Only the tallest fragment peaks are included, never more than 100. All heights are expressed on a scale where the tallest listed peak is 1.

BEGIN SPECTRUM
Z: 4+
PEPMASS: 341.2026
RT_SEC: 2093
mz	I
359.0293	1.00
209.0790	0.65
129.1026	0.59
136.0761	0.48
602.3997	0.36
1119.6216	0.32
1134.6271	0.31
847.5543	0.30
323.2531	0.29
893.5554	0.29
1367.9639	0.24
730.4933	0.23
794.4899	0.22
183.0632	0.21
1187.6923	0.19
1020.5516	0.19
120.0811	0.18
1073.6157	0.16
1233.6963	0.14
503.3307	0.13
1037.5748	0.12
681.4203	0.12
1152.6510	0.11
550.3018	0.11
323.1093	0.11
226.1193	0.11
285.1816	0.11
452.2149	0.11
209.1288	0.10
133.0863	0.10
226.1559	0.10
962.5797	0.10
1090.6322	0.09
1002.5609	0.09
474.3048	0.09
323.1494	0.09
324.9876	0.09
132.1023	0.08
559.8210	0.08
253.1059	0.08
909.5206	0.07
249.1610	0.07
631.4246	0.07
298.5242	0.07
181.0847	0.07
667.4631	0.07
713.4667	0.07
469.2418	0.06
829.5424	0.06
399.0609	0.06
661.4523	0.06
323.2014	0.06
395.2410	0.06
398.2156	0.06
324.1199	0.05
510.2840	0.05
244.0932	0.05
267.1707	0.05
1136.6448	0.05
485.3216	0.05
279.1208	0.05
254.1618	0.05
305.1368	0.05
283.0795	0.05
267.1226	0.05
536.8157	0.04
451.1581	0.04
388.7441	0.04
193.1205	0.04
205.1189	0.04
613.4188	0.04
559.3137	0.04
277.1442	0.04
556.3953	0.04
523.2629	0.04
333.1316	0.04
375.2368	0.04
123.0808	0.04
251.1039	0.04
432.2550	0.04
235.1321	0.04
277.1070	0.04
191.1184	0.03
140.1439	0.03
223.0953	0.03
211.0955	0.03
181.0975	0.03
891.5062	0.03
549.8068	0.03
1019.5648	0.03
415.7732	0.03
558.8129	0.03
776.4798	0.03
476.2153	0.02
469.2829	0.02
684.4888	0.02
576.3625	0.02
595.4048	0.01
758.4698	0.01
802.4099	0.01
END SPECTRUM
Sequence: KPQDYKKRLSV, 0.99
Modified residues: none
Formula: C61H104N18O17
Calculated mass: 1360.7827 Da
Mass error: -1.0 ppm
Matched intensity: 25%
Backbone bonds with an ion: 7 of 10
Measured neutral mass: 1360.781 Da
Fragment annotation: {"y2 +SV": 205.12, "y4 +RL": 474.30, "y5 +K": 602.40, "y6 +K": 730.49, "y7 +Y": 893.56, "y7^3": 298.52, "y9 +QD": 1136.64, "y10 +P": 1233.70, "b2 +KP": 226.16, "b4 +QD": 469.24, "y6-NH3": 713.47, "y9-NH3": 1119.62, "y9-H2O^2": 559.82, "b2-NH3": 209.13, "b4-NH3": 452.21, "b4-H2O^2": 226.12, "internal KRLS": 485.32, "internal YKKR": 576.36, "Imm-Y": 136.08}

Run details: Material from Homo sapiens was analysed. The sample: material: lung tumor tissue; clinical group: non-small cell lung carcinoma; extract: MHC class I immunoprecipitation (W6/32), eluted peptides. Digestion enzyme: none used. Acquisition was done on orbitrap.